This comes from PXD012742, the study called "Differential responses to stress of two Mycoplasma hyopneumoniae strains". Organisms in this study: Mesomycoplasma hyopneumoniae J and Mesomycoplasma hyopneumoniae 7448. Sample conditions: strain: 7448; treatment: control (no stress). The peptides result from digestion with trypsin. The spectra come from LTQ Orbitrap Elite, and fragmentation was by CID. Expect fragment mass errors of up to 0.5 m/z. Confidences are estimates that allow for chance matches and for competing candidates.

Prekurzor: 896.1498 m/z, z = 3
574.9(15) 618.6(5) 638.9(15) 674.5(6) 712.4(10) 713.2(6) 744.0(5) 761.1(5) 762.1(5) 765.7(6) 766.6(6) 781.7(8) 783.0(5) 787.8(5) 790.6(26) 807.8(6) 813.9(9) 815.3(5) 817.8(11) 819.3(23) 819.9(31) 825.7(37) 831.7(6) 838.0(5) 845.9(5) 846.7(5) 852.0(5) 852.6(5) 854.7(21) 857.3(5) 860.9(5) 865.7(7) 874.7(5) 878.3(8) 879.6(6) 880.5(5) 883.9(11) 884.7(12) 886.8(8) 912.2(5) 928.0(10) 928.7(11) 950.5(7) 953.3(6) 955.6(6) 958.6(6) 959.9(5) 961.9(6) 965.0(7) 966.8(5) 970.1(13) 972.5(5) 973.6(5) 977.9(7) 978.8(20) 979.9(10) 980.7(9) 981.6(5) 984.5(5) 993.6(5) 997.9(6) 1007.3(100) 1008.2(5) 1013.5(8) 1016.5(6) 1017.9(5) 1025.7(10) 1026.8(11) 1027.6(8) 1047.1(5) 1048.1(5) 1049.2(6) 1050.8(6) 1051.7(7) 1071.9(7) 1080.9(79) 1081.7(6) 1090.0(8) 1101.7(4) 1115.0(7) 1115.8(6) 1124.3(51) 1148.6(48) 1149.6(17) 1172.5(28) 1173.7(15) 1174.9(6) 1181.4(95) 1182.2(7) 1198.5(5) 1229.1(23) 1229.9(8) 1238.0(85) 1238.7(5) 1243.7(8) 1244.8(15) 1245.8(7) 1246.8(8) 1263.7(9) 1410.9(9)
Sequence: LVINSFGTFQGVFKPASSSFNPLTK (prob. 99%)
Mods: none | Theoretical neutral mass: 2685.4166 Da | Intensity explained: 51% | Cleavages seen: 13 of 24 | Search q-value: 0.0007 | From protein: Viral histone-like protein (himA, Q4AAR0) | Position in protein: 48-72 | Measured neutral mass: 2685.428 Da | Residues whose order the peaks leave open: L1-V2, G11-V12, A16-K25
Peak labels: {"574.9": "y(11) 2+", "638.9": "y(12) 2+", "674.5": "b(6)", "712.4": "y(13) 2+", "790.6": "y(15) 2+", "825.7": "y(23) 3+", "854.7": "y(16) 2+", "928.0": "y(17) 2+", "978.8": "y(18) 2+", "1007.3": "y(19) 2+", "1051.7": "y(10)", "1080.9": "y(20) 2+", "1124.3": "y(21) 2+", "1148.6": "y(11)", "1149.6": "y(11) isotope", "1181.4": "y(22) 2+", "1238.0": "y(23) 2+", "1263.7": "b(12)", "1410.9": "b(13)"}